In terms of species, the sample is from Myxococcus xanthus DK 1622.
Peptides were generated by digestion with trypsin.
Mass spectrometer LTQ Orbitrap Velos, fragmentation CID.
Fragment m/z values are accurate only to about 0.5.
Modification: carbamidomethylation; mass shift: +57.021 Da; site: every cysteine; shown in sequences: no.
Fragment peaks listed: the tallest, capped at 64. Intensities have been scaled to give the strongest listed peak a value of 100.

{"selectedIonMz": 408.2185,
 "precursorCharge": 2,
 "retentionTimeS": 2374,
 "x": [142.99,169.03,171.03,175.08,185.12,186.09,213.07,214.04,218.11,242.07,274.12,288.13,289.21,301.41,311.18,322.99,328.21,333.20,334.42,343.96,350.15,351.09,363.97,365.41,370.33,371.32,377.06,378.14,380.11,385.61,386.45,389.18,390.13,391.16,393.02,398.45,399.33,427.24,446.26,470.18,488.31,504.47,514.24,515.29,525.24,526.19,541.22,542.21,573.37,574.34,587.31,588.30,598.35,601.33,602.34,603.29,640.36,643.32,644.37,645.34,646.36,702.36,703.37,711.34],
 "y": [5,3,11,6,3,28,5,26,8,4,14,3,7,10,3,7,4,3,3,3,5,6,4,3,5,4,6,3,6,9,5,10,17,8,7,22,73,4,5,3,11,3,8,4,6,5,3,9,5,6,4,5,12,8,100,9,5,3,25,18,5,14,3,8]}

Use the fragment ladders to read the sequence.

The precursor ion at m/z 408.2185 carries charge 2+, so its neutral mass is 814.422 Da.

We read the y series from the C-terminus, starting from water plus a proton (19.018):
y1 175.08: +156.06 = R
y2 274.12: +99.04 = V
y3 389.18: +115.06 = D
y4 488.31: +99.13 = V
y5 602.34: +114.03 = N
How far from the last y ion to MH+? 213.09 = a gap that may be G + R, or N + V (this step gives no order)

Series: b; read from: N-terminus; start: a proton (1.007):
b2 214.04: +213.03 = a gap that may be G + R, or N + V (this step gives no order)
b3 328.21: +114.17 = N
b4 427.24: +99.03 = V
b5 542.21: +114.97 = D
Step from the final b ion to the whole peptide (MH+ - H2O): 255.21 = a gap that may be R + V (this step gives no order)

Partial sequence: {213.03}NVDVR.

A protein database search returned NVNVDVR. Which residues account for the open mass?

Gap 213.03 -> NV (213.111)
The peptide's calculated mass is 814.430 Da.

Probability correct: 90%
Identified fragments: 175.08 y1, 186.09 a2, 214.04 b2, 274.12 y2, 311.18 b3-NH3, 328.21 b3, 389.18 y3, 399.33 p-H2O(2+), 427.24 b4, 488.31 y4, 514.24 a5, 525.24 b5-NH3, 542.21 b5, 602.34 y5, 603.29 y5 iso1